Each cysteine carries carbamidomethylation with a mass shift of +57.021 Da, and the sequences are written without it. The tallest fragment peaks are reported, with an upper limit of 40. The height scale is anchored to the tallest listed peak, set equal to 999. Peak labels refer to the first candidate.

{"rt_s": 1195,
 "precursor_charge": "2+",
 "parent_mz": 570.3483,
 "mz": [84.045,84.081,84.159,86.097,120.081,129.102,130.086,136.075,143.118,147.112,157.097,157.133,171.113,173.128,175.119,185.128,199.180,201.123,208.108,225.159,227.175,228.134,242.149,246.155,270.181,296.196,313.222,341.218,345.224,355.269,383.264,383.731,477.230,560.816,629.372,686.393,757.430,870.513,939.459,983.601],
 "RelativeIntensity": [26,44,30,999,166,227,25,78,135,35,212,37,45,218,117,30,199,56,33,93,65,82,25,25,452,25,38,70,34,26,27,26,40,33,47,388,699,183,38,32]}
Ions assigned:
m/z 86.097: imm L/I
m/z 129.102: a2
m/z 143.118: int(VA-CO)
m/z 157.097: b2
m/z 157.133: int(IA-CO)
m/z 171.113: int(VA)
m/z 175.119: y1
m/z 185.128: int(IA)
m/z 199.180: int(LI-CO)
m/z 227.175: int(LI)
m/z 228.134: int(NI)
m/z 242.149: int(IAG)
m/z 246.155: y2
m/z 270.181: b3
m/z 345.224: y3
m/z 355.269: a4
m/z 383.264: b4
m/z 629.372: y6
m/z 686.393: y7
m/z 757.430: y8
m/z 870.513: y9
m/z 983.601: y10
Best match: GVLIAGGNIVAR
Assignment confidence: 99%
Chemical formula: C50H90N16O14
Calculated mass: 1138.6822 Da
Precursor error: -0.2 ppm
Bonds covered: 8 of 11
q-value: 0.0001
Source protein: Flagellar Assembly Protein A N-terminal region domain-containing protein (Cst_c07250, L7VMP2)
Location: 256-267

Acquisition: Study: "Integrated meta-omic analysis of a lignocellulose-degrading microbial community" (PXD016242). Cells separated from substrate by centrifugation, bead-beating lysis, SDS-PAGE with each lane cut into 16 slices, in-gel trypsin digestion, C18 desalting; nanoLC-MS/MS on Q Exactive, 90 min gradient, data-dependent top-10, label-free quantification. Experimental condition: organism: SEM1b microbial consortium (Ruminiclostridium thermocellum, Coprothermobacter proteolyticus, Methanothermobacter thermautotrophicus and others); material: cells from culture; medium: spruce cellulose medium; time: 18 h. The digest was prepared with trypsin. Fragmentation: HCD; instrument: Q Exactive.